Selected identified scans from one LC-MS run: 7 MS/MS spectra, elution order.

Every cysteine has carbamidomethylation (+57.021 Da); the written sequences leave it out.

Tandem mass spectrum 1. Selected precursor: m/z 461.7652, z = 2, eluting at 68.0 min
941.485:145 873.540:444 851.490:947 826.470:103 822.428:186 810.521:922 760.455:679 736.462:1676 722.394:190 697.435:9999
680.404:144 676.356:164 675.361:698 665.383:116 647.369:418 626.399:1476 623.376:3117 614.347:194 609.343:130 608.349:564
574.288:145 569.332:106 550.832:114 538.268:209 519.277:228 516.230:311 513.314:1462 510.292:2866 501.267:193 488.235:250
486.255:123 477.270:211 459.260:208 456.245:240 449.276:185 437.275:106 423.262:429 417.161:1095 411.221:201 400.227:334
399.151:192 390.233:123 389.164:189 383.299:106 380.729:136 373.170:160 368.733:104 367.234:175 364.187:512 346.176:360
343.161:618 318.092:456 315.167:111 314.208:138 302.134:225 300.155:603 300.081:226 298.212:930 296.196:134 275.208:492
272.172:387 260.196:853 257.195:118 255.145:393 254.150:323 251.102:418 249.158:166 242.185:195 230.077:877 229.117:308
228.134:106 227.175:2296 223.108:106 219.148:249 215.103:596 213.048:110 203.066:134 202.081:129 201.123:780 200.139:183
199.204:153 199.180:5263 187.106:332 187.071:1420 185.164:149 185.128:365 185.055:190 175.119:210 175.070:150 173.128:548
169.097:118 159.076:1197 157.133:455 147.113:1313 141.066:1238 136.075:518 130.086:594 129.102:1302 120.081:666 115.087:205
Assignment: ADIISYIK, near certain
PTMs: none
Assignments: {"129.102": "y1-H2O", "130.086": "y1-NH3", "136.075": "immonium Y", "147.113": "y1", "159.076": "a2", "187.071": "b2", "242.185": "y2-H2O", "260.196": "y2", "296.196": "int. IIS-H2O", "300.155": "b3", "314.208": "int. IIS", "346.176": "int. ISY-H2O", "364.187": "int. ISY", "368.733": "y6²⁺", "423.262": "y3", "477.270": "int. IISY", "510.292": "y4", "623.376": "y5", "736.462": "y6", "851.490": "y7"}
Probable co-eluting peptide: VDSDVIDNLIIKEDKK [z=4] - b2 215.103, y2 275.208, b3 302.134, y3 390.233, b4 417.161, b5 516.230, y4 519.277, y5 647.369, y6 760.455, y7 873.540

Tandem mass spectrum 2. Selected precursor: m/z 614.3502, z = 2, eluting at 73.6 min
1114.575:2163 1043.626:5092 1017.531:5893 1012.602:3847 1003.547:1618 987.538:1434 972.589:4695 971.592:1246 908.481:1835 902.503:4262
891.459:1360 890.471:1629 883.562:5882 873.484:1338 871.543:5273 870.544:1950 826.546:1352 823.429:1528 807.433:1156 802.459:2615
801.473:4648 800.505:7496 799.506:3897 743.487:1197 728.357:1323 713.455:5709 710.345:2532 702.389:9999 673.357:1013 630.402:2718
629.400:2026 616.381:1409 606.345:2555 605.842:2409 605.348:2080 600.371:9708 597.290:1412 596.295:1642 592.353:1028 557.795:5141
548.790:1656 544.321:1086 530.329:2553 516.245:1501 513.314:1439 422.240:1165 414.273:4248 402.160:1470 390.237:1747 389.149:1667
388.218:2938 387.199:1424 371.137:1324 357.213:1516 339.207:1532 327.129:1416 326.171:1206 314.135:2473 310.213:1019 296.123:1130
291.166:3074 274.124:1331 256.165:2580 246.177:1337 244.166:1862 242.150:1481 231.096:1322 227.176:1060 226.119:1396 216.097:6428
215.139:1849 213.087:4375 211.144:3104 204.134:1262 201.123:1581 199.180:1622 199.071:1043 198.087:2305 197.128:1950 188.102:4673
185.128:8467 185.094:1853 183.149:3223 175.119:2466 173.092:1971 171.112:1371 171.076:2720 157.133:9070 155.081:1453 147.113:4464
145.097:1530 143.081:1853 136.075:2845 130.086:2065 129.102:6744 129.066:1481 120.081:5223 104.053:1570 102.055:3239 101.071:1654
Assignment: NTEGILPLVSGK, near certain
PTMs: none
Assignments: {"102.055": "immonium E", "129.102": "y1-H2O", "130.086": "y1-NH3", "147.113": "y1", "188.102": "a2", "198.087": "b2-H2O", "199.071": "b2-NH3", "204.134": "y2", "216.097": "b2", "291.166": "y3", "310.213": "int. PLV", "327.129": "b3-H2O", "390.237": "y4", "402.160": "b4", "600.371": "y6", "605.348": "prec-H2O²⁺", "605.842": "prec-NH3²⁺", "606.345": "prec-NH3²⁺ isotope", "713.455": "y7", "826.546": "y8", "883.562": "y9", "1012.602": "y10"}
Probable co-eluting peptide: ALATAGLVGNIVK [z=2] - b2 185.128, b3 256.165, b4 357.213, y5 530.329, y6 629.400, y8 799.506, y9 870.544, y10 971.592

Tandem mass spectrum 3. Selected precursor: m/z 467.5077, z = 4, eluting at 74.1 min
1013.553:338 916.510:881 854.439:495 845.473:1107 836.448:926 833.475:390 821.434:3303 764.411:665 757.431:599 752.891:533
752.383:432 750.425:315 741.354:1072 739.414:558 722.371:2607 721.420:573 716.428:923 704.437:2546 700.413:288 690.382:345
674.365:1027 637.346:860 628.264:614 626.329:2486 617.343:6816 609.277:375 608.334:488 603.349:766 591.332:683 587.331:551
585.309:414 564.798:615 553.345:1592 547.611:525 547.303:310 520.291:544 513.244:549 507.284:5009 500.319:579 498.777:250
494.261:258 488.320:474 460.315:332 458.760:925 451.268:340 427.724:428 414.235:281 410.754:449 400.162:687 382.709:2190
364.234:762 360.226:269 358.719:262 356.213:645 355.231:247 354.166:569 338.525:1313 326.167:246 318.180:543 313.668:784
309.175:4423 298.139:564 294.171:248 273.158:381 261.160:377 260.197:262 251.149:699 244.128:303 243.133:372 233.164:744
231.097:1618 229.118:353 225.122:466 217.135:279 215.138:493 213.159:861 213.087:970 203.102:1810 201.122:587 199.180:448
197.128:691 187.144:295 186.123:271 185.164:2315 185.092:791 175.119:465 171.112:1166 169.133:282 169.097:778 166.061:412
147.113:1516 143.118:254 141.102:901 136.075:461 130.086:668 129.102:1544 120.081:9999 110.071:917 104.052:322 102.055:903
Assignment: IIHFDIDPAEIDKNVK, very likely
PTMs: none
Assignments: {"102.055": "immonium E", "110.071": "immonium H", "120.081": "immonium F", "129.102": "y1-H2O", "130.086": "y1-NH3", "147.113": "y1", "199.180": "a2", "298.139": "int. PAE", "313.668": "b5²⁺", "338.525": "y9³⁺", "358.719": "y6²⁺", "360.226": "y3", "364.234": "b3", "400.162": "int. HFD", "414.235": "y7-H2O²⁺", "427.724": "b7²⁺", "458.760": "y8²⁺", "488.320": "y4", "507.284": "y9²⁺", "513.244": "int. IHFD", "547.611": "y14³⁺", "564.798": "y10²⁺", "585.309": "y15³⁺", "603.349": "y5", "626.329": "b5", "716.428": "y6", "739.414": "b6", "752.383": "y13²⁺", "752.891": "y13²⁺ isotope", "845.473": "y7", "854.439": "b7", "916.510": "y8", "1013.553": "y9"}

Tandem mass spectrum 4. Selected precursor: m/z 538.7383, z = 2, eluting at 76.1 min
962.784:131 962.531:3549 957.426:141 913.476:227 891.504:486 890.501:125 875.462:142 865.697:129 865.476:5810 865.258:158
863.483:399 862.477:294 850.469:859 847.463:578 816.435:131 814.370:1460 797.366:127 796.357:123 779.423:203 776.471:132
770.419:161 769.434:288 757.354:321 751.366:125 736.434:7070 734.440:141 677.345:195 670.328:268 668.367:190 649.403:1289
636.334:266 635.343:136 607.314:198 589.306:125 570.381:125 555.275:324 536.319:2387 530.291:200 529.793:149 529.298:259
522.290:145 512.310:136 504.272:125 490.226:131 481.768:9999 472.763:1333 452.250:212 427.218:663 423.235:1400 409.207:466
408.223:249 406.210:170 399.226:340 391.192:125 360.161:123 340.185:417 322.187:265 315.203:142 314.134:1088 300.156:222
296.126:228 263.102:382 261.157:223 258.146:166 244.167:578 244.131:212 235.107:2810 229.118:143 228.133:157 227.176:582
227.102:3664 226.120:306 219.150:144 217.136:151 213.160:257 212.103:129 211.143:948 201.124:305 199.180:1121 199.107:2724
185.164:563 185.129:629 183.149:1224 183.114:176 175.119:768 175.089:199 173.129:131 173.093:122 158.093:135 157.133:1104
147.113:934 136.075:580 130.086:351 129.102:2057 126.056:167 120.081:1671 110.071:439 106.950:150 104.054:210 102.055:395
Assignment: DFGSFDNFK, very likely
PTMs: none
Assignments: {"120.081": "immonium F", "129.102": "y1-H2O", "130.086": "y1-NH3", "147.113": "y1", "235.107": "a2", "263.102": "b2", "391.192": "y3-NH3", "408.223": "y3", "757.354": "y6", "796.357": "y7-H2O", "797.366": "y7-H2O isotope", "814.370": "y7"}
Probable co-eluting peptide: IPESIITFR [z=2] - y1 175.119, b2 211.143, y2 322.187, b3 340.185, y3 423.235, b4 427.218, y4 536.319, y5 649.403, y6 736.434, y7 865.476, y8 962.531

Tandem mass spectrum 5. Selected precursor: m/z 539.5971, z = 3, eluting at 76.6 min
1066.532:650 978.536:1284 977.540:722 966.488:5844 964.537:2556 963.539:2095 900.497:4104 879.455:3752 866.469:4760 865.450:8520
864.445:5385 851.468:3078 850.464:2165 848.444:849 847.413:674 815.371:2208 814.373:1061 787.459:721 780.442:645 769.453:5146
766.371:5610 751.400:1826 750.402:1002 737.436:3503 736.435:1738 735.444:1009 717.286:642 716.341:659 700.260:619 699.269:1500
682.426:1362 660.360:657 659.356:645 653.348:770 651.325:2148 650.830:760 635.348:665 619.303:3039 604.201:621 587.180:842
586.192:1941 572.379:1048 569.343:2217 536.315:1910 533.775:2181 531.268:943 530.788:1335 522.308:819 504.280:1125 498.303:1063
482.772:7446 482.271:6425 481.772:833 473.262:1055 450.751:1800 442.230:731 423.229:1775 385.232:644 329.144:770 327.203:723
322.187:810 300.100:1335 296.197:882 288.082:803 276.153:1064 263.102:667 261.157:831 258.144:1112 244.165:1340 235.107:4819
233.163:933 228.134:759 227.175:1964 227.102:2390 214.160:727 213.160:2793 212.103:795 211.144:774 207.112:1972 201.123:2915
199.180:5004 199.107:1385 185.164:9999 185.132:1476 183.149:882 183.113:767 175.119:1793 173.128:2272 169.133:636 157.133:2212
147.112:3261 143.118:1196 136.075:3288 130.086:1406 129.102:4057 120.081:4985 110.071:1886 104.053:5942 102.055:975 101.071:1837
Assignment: QGMDDGIMSIAHLTK, near certain
PTMs: none
Assignments: {"101.071": "a1", "104.053": "immonium M", "110.071": "immonium H", "129.102": "y1-H2O", "130.086": "y1-NH3", "147.112": "y1", "300.100": "b3-NH3", "385.232": "y7²⁺", "450.751": "y8²⁺", "498.303": "y4", "569.343": "y5", "586.192": "b6-H2O", "587.180": "b6-NH3", "604.201": "b6", "650.830": "y12²⁺", "682.426": "y6", "699.269": "b7-H2O", "700.260": "b7-NH3", "716.341": "y13²⁺", "717.286": "b7", "769.453": "y7", "900.497": "y8"}
Probable co-eluting peptide: ISLFDESIR [z=2] - y1 175.119, b2 201.123, y4 504.280, y5 619.303, y6 766.371, y7 879.455, y8 966.488

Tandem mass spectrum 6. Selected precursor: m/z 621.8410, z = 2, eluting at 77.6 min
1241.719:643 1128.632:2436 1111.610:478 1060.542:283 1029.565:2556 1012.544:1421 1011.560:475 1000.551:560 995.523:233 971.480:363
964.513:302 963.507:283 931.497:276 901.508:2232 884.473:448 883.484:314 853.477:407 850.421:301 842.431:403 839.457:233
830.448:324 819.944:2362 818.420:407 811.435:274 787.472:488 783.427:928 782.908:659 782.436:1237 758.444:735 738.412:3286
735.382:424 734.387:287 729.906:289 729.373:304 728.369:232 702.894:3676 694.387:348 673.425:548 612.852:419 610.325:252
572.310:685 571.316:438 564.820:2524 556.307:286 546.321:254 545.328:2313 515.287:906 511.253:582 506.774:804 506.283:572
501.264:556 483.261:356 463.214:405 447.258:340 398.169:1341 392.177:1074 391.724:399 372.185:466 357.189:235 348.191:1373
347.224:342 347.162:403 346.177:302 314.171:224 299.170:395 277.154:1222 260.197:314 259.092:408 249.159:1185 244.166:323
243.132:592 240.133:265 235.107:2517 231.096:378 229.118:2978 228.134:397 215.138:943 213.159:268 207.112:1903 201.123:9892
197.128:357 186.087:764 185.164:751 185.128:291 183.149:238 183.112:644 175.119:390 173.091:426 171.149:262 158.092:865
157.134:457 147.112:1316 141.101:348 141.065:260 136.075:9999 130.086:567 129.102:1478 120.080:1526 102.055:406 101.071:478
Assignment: ELFAPLAPAADK, very likely
PTMs: none
Assignments: {"102.055": "a1", "120.080": "immonium F", "129.102": "y1-H2O", "130.086": "y1-NH3", "147.112": "y1", "215.138": "a2", "243.132": "b2", "372.185": "b3-H2O", "391.724": "y8²⁺", "483.261": "y5-H2O", "501.264": "y5", "572.310": "y6", "782.436": "y8", "839.457": "b8", "853.477": "y9", "1000.551": "y10"}

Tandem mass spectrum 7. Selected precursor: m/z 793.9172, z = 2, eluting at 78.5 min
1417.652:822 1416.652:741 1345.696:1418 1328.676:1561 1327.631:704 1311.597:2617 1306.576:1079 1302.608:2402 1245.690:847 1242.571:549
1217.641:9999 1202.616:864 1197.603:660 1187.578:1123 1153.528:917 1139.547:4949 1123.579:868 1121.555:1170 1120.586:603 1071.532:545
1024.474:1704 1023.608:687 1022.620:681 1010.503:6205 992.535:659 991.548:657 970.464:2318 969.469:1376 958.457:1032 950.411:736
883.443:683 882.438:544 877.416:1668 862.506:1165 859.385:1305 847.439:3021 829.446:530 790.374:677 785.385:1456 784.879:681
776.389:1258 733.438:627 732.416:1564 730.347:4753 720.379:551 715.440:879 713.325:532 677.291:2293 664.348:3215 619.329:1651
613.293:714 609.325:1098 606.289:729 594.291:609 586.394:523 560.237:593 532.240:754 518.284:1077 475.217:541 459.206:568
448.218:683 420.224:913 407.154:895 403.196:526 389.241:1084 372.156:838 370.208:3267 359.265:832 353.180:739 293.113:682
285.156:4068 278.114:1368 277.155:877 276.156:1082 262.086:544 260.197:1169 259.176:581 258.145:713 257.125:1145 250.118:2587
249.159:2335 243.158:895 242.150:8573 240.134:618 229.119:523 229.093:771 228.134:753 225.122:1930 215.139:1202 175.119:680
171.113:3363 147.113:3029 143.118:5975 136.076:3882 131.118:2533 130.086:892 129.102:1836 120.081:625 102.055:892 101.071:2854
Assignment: LQQPEEFENIVIK, very likely
PTMs: none
Assignments: {"101.071": "immonium Q", "102.055": "immonium E", "120.081": "immonium F", "129.102": "y1-H2O", "130.086": "y1-NH3", "147.113": "y1", "225.122": "b2-NH3", "242.150": "b2", "260.197": "y2", "353.180": "b3-NH3", "359.265": "y3", "370.208": "b3", "586.394": "y5", "609.325": "y10²⁺", "664.348": "y11-H2O²⁺", "715.440": "y6", "862.506": "y7", "991.548": "y8", "1120.586": "y9", "1217.641": "y10", "1328.676": "y11-NH3", "1345.696": "y11"}
Probable co-eluting peptide: GLNYEYDLTEIEK [z=2] - b2 171.113, y2 276.156, b3 285.156, y3 389.241, b4 448.218, y4 518.284, y5 619.329, y6 732.416, y7 847.439, y8 1010.503, y9 1139.547, y10 1302.608, y11 1416.652

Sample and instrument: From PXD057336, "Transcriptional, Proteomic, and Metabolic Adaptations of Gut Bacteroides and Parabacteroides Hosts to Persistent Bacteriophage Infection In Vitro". Digested with trypsin. Fragment spectra were generated by HCD and measured on Orbitrap Exploris 480.